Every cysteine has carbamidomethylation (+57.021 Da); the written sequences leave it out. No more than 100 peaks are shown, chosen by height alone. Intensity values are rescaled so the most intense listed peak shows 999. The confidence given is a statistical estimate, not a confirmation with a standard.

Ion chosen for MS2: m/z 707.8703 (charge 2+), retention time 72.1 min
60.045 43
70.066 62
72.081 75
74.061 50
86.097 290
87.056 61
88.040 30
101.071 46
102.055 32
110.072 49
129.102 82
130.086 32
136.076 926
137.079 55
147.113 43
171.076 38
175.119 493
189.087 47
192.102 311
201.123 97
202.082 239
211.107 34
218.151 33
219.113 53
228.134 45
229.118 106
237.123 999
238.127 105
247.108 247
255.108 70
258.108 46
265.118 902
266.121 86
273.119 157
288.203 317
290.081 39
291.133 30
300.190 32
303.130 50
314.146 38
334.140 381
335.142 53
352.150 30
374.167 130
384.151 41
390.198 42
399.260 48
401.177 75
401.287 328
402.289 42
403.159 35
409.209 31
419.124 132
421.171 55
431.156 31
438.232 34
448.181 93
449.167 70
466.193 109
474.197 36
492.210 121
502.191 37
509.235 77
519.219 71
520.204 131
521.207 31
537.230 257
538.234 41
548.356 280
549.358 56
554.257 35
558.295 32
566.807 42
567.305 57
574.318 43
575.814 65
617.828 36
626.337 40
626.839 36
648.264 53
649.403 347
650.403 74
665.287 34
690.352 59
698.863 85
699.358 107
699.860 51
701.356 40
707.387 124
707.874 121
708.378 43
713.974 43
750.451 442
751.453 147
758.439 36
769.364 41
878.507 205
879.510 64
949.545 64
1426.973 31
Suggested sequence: YTSNAQTTFLLR
Probability: 99%
Chemical formula: C63H99N17O20; Monoisotopic mass: 1413.7252 Da; Mass error: +0.6 ppm; Cleavages seen: 11 of 11; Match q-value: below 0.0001; Protein: aspartyl aminopeptidase (CNAG_01169, J9VNI6); Location: 429-440; Species: Cryptococcus neoformans
Annotation: 60.045 imm. S | 74.061 imm. T | 86.097 imm. L/I | 87.056 imm. N | 101.071 imm. Q | 136.076 imm. Y | 137.079 imm. Y isotope | 171.076 int(TS-H2O) | 175.119 y_1 | 189.087 int(TS) | 202.082 int(SN) | 237.123 a_2 | 238.127 a_2 isotope | 247.108 b_2-H2O | 255.108 int(SNA-H2O) | 265.118 b_2 | 266.121 b_2 isotope | 273.119 int(SNA) | 288.203 y_2 | 303.130 int(TSN) | 314.146 int(NAQ) | 334.140 b_3-H2O | 335.142 b_3-H2O isotope | 352.150 b_3 | 374.167 int(TSNA) | 401.177 int(SNAQ) | 401.287 y_3 | 402.289 y_3 isotope | 448.181 b_4-H2O | 449.167 b_4-NH3 | 466.193 b_4 | 509.235 a_5 | 519.219 b_5-H2O | 520.204 b_5-NH3 | 521.207 b_5-NH3 isotope | 537.230 b_5 | 538.234 b_5 isotope | 548.356 y_4 | 549.358 y_4 isotope | 566.807 y_10-H2O++ | 567.305 y_10-NH3++ | 575.814 y_10++ | 617.828 y_11-NH3++ | 626.337 y_11++ | 626.839 y_11++ isotope | 648.264 b_6-NH3 | 649.403 y_5 | 650.403 y_5 isotope | 665.287 b_6 | 698.863 prec-H2O++ | 699.358 prec-NH3++ | 699.860 prec-NH3++ isotope | 707.874 prec++ | 708.378 prec++ isotope | 750.451 y_6 | 751.453 y_6 isotope | 878.507 y_7 | 879.510 y_7 isotope | 949.545 y_8

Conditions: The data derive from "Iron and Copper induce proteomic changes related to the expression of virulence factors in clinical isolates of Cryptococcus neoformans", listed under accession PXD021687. The sample was sourced from Cryptococcus neoformans VNI. The sample: strain: clinical isolate 2807 (VNI); material: cytoplasmic protein extract of yeast cells; medium: minimal medium. The digest was prepared with trypsin. Instrument used: Q Exactive HF.